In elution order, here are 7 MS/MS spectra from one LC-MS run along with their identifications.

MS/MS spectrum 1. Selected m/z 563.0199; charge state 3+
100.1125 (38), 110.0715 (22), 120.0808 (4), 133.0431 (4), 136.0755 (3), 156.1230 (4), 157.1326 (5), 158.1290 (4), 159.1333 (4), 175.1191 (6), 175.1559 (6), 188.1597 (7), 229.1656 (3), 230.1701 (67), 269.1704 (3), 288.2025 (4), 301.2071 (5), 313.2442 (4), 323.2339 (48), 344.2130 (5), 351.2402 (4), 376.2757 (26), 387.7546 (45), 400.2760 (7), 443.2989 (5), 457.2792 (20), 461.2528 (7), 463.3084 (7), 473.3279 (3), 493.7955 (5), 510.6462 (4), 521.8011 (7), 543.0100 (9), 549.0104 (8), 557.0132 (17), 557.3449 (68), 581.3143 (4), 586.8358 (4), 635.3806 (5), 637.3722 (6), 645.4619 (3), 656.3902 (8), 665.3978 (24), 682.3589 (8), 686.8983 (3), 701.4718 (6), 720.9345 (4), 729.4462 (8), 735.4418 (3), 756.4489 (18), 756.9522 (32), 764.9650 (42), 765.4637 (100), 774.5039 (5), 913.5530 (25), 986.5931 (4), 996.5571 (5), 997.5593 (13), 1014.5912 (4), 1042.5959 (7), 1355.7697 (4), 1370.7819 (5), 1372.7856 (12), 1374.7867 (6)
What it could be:
#1 [TMT6plex]-NK[TMT6plex]PDEIRK[TMT6plex]: 95%
Elemental formula: C66[13C]12H134N17[15N]3O20 | Calculated monoisotopic mass: 1686.0397 Da | Error: -1.1 ppm | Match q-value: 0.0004 | Measured neutral mass: 1686.038 Da
Peaks accounted for: 557.3449 (p-NH3^3) | 230.1701 (whole tag) | 323.2339 (y3^2) | 387.7546 (y4^2) | 376.2757 (y1) | 913.5530 (b4) | 457.2792 (b4^2) | 557.0132 (p-H2O^3) | 656.3902 (b7^2) | 1042.5959 (b5) | 521.8011 (b5^2) | 701.4718 (b2) | 493.7955 (y6^2) | 774.5039 (y4) | 344.2130 (b1) | 351.2402 (b2^2) | 986.5931 (y6) | 645.4619 (y3)

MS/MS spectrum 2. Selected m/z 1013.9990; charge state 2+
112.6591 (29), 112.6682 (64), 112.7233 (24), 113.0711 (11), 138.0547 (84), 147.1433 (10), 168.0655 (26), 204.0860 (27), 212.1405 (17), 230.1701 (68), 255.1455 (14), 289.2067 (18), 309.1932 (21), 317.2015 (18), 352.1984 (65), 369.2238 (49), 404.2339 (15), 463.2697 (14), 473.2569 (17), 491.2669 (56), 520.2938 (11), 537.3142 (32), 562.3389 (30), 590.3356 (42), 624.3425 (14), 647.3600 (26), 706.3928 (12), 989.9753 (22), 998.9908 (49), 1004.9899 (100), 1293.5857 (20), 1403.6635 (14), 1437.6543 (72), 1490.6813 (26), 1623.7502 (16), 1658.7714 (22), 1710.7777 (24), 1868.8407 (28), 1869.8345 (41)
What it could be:
#1 [TMT6plex]-SSSVGSSSSSYSASPAPPR: 99%
Elemental formula: C81[13C]4H136N23[15N]O33 | Calculated monoisotopic mass: 2025.9806 Da | Error: +1.4 ppm | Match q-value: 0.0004 | Measured neutral mass: 2025.983 Da
Peaks accounted for: 1004.9899 (p-H2O^2) | 1437.6543 (y15) | 230.1701 (whole tag) | 352.1984 (y3-NH3) | 491.2669 (b3) | 369.2238 (y3) | 590.3356 (b4) | 537.3142 (y5) | 562.3389 (a4) | 647.3600 (b5) | 1490.6813 (b14) | 1710.7777 (y18) | 1658.7714 (b16) | 289.2067 (a1) | 317.2015 (b1) | 473.2569 (b3-H2O) | 1623.7502 (y17) | 404.2339 (b2) | 1403.6635 (b13) | 463.2697 (a3) | 255.1455 (y2-NH3) | 624.3425 (y6) | 520.2938 (y5-NH3)

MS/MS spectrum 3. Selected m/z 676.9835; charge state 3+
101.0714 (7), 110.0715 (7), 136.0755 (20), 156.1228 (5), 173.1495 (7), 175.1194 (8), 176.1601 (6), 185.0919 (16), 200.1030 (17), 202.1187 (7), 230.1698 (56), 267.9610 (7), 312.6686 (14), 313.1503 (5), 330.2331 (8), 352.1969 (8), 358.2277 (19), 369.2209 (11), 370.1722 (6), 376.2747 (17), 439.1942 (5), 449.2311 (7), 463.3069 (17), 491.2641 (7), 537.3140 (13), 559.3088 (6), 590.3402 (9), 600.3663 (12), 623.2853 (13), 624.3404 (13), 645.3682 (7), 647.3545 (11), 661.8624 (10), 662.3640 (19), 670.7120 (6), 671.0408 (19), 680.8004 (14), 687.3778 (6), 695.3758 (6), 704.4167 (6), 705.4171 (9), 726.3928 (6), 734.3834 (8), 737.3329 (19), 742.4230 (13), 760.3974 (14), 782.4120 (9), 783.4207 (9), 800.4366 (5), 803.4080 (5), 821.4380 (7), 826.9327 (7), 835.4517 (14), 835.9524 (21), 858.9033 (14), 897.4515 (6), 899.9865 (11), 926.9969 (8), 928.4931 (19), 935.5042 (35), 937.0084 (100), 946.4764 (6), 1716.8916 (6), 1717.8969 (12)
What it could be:
#1 [Acetyl]-AAQGSVLDC[Carbamidomethyl]STHC[Carbamidomethyl]HSK[TMT6plex]: 99%
Elemental formula: C79[13C]4H134N25[15N]O29S2 | Calculated monoisotopic mass: 2027.9356 Da | Error: -3.4 ppm | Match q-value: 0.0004 | Measured neutral mass: 2027.929 Da
Peaks accounted for: 230.1698 (whole tag) | 463.3069 (y2) | 376.2747 (y1) | 185.0919 (b2) | 858.9033 (y13^2) | 680.8004 (y9^2) | 760.3974 (y4) | 623.2853 (y8^2) | 600.3663 (y3) | 110.0715 (Imm-H) | 449.2311 (y5^2) | 101.0714 (Imm-Q) | 897.4515 (y5) | 370.1722 (b4) | 313.1503 (b3) | 439.1942 (b5-H2O)
Another precursor seems to contribute: [TMT6plex]-SSSVGSSSSSYSASPAPPR, charge 3, m/z 676.33; its peaks: 175.1194 (y1) | 369.2209 (y3) | 491.2641 (b3) | 537.3140 (y5) | 647.3545 (b5) | 734.3834 (b6) | 782.4120 (y8)

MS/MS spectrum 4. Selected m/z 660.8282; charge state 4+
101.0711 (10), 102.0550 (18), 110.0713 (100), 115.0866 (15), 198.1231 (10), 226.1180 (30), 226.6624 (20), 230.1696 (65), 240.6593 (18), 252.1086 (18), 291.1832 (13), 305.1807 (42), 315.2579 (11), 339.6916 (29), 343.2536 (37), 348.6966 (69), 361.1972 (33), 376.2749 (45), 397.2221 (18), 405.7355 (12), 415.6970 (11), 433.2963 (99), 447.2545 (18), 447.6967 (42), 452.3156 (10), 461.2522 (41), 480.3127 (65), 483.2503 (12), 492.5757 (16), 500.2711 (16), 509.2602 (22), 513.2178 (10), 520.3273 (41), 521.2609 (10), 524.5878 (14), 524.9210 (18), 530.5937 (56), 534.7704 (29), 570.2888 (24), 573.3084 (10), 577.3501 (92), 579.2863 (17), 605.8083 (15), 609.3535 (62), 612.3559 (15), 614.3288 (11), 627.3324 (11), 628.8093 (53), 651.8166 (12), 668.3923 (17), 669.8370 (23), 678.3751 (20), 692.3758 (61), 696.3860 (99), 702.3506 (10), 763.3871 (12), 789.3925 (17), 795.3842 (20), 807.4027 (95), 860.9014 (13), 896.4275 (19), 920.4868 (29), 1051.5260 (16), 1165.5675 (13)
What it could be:
#1 [TMT6plex]-LHESPQM[Oxidation]AAQHNMIDDGSGK[TMT6plex]: 99%
Elemental formula: C104[13C]8H180N30[15N]2O37S2 | Calculated monoisotopic mass: 2639.2838 Da | Error: -0.0 ppm | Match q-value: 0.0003 | Measured neutral mass: 2639.284 Da
Peaks accounted for: 110.0713 (Imm-H) | 433.2963 (y2) | 696.3860 (b4) | 807.4027 (y6) | 577.3501 (y4) | 348.6966 (b4^2) | 230.1696 (whole tag) | 480.3127 (b2) | 609.3535 (b3) | 692.3758 (y5) | 530.5937 (b12^3) | 376.2749 (y1) | 305.1807 (b3^2) | 461.2522 (b6^2) | 520.3273 (y3) | 343.2536 (b1) | 226.1180 (PQ internal) | 534.7704 (b7^2) | 339.6916 (b4-H2O^2) | 920.4868 (y7) | 570.2888 (b8^2) | 669.8370 (b10^2) | 678.3751 (b4-H2O) | 795.3842 (b12^2) | 397.2221 (b5^2) | 240.6593 (b2^2) | 102.0550 (Imm-E) | 252.1086 (HN internal) | 524.9210 (y13^3) | 789.3925 (y6-H2O) | 668.3923 (a4) | 492.5757 (b11^3) | 1051.5260 (y8) | 605.8083 (b9^2) | 1165.5675 (y9) | 860.9014 (b13^2) | 651.8166 (y10^2) | 315.2579 (a1) | 198.1231 (PQ-CO internal) | 452.3156 (a2) | 101.0711 (Imm-Q)

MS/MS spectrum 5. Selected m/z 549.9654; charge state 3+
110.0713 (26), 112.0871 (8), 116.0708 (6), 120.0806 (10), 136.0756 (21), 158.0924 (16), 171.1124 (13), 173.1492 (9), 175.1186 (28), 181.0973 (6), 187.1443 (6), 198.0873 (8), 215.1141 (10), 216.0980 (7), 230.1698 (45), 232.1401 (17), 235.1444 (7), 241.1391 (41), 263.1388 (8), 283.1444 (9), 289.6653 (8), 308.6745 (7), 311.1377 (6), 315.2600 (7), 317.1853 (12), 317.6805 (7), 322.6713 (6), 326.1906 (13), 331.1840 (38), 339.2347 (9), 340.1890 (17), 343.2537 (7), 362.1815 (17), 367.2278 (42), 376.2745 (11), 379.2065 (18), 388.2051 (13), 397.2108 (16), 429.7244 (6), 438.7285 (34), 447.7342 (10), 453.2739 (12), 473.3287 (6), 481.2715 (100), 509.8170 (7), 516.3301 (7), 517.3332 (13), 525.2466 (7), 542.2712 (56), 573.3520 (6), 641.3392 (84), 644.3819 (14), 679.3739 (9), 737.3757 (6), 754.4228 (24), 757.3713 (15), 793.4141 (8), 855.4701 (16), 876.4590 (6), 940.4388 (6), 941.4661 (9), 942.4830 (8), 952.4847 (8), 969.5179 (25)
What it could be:
#1 [TMT6plex]-HNPTNTIVYFGR: 99%
Elemental formula: C72[13C]4H115N20[15N]O20 | Calculated monoisotopic mass: 1646.8732 Da | Error: +0.7 ppm | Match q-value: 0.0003 | Measured neutral mass: 1646.874 Da
Peaks accounted for: 481.2715 (b2) | 641.3392 (y5) | 542.2712 (y4) | 230.1698 (whole tag) | 367.2278 (b1) | 241.1391 (b2^2) | 331.1840 (b4-H2O^2) | 438.7285 (b6-H2O^2) | 175.1186 (y1) | 110.0713 (Imm-H) | 969.5179 (y8) | 754.4228 (y6) | 136.0756 (Imm-Y) | 379.2065 (y3) | 232.1401 (y2) | 340.1890 (b4^2) | 362.1815 (y3-NH3) | 158.0924 (y1-NH3) | 397.2108 (b5^2) | 855.4701 (y7) | 388.2051 (b5-H2O^2) | 453.2739 (a2) | 120.0806 (Imm-F) | 215.1141 (y2-NH3) | 447.7342 (b6^2) | 679.3739 (b4) | 283.1444 (YF-CO internal) | 339.2347 (a1) | 952.4847 (y8-NH3) | 793.4141 (b5) | 112.0871 (Imm-R-NH3) | 289.6653 (b3^2) | 263.1388 (VY internal) | 198.0873 (TN-H2O internal) | 216.0980 (TN internal) | 525.2466 (y4-NH3) | 235.1444 (VY-CO internal) | 876.4590 (b6-H2O) | 311.1377 (YF internal)

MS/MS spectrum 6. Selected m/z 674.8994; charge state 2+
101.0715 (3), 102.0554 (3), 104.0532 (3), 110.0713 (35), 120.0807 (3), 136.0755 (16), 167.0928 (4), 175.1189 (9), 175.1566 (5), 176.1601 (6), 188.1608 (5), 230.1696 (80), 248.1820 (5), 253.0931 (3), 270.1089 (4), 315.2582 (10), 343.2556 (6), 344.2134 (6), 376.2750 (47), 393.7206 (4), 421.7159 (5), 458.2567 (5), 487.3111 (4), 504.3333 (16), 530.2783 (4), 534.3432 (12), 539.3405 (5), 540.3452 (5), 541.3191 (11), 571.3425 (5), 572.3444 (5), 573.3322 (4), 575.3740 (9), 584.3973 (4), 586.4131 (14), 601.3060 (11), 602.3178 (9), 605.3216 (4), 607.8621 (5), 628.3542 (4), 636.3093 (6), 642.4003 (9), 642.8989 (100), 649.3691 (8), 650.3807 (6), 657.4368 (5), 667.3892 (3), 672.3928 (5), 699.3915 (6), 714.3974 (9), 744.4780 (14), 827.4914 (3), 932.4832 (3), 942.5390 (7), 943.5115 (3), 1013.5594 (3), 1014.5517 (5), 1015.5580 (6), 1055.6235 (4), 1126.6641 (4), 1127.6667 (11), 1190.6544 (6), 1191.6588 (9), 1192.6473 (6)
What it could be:
#1 [TMT6plex]-LM[Oxidation]DSAPLK[TMT6plex]: 99%
Elemental formula: C54[13C]8H107N11[15N]2O17S | Calculated monoisotopic mass: 1347.7838 Da | Error: +0.4 ppm | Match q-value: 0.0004 | Measured neutral mass: 1347.784 Da
Peaks accounted for: 642.8989 (p-CH4SO^2) | 230.1696 (whole tag) | 376.2750 (y1) | 586.4131 (y3) | 744.4780 (y5) | 541.3191 (b3-CH4SO) | 315.2582 (a1) | 942.5390 (y7-CH4SO) | 699.3915 (b5-CH4SO) | 343.2556 (b1) | 657.4368 (y4) | 628.3542 (b4-CH4SO) | 605.3216 (b3) | 104.0532 (Imm-M)

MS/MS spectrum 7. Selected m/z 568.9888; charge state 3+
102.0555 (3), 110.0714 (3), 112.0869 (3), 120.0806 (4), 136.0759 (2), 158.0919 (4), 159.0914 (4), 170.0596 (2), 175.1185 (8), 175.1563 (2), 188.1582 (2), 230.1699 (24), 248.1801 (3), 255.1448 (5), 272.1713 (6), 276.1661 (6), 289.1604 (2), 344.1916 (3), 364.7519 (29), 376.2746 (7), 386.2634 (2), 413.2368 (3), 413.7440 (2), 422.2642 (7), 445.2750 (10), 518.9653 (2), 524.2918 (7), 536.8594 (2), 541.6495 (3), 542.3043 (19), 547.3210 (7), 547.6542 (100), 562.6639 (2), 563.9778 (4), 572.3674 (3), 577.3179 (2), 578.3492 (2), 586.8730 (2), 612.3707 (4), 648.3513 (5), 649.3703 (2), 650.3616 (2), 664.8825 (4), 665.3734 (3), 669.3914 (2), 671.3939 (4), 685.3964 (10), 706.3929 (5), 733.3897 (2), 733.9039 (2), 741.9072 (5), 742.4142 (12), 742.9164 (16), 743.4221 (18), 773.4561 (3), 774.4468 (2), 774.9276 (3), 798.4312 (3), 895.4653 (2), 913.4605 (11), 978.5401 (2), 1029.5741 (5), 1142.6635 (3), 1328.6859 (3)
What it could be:
#1 [TMT6plex]-M[Oxidation]WLGEDVK[TMT6plex]PR: 99%
Elemental formula: C71[13C]8H127N17[15N]2O20S | Calculated monoisotopic mass: 1703.9435 Da | Error: +0.7 ppm | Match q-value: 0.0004 | Measured neutral mass: 1703.945 Da
Peaks accounted for: 547.6542 (p-CH4SO^3) | 364.7519 (y4^2) | 230.1699 (whole tag) | 913.4605 (b6-CH4SO) | 175.1185 (y1) | 422.2642 (y5^2) | 272.1713 (y2) | 1029.5741 (y7) | 255.1448 (y2-NH3) | 158.0919 (y1-NH3) | 159.0914 (Imm-W) | 664.8825 (y9^2) | 612.3707 (b3-CH4SO) | 798.4312 (b5-CH4SO) | 112.0869 (Imm-R-NH3) | 1142.6635 (y8) | 102.0555 (Imm-E) | 669.3914 (b4-CH4SO) | 733.3897 (b4)

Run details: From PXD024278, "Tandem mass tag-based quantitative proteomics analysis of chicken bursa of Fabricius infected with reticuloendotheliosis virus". Species of origin: Gallus gallus. The sample: strain: specific-pathogen-free chicken; material: bursa of Fabricius; fraction: 5. enzyme=trypsin. Recorded with HCD fragmentation (instrument: Q Exactive Plus).